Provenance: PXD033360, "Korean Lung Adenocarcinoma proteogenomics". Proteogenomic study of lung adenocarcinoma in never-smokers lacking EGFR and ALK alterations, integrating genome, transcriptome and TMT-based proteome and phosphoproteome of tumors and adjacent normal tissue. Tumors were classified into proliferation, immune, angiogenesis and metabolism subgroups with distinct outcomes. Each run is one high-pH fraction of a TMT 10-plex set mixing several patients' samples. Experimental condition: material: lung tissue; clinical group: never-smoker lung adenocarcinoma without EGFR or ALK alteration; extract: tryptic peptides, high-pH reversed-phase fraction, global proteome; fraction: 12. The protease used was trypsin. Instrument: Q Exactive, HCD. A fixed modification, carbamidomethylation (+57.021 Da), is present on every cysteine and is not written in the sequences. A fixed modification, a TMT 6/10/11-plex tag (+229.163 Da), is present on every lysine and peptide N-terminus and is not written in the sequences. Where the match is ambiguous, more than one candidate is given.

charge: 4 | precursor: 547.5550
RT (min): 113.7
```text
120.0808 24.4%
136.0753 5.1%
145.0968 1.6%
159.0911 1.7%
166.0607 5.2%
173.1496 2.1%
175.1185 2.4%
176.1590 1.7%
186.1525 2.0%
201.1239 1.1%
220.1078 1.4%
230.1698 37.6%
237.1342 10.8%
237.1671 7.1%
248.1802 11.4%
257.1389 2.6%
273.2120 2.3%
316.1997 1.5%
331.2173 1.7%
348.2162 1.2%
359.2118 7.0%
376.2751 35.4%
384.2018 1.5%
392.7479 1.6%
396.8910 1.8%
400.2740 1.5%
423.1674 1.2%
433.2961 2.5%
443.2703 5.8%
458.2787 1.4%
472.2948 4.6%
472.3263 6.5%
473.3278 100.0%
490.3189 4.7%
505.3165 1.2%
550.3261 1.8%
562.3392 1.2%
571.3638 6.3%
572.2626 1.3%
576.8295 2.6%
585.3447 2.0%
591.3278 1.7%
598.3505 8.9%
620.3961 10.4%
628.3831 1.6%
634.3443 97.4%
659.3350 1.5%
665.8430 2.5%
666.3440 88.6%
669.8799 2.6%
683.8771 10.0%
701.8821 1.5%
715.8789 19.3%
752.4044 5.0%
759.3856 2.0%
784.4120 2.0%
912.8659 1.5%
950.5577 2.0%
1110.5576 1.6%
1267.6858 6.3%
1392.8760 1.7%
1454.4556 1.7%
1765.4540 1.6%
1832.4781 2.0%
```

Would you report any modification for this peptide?
Yep: oxidation on M7.

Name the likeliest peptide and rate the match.
1. ELVGREM(+15.99)GVDVHFPK 0.99

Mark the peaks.
immonium F = 120.0808, whole tag = 230.1698, internal VH = 237.1342, y2²⁺ = 237.1671, a1 = 331.2173, b1 = 359.2118, y1 = 376.2751, internal VHF = 384.2018, b5²⁺ = 392.7479, b2 = 472.2948, y2 = 473.3278, b3 = 571.3638, y3 = 620.3961, b4 = 628.3831, b10²⁺ = 666.3440, b11²⁺ = 715.8789, b12²⁺ = 784.4120, b10-CH4SO = 1267.6858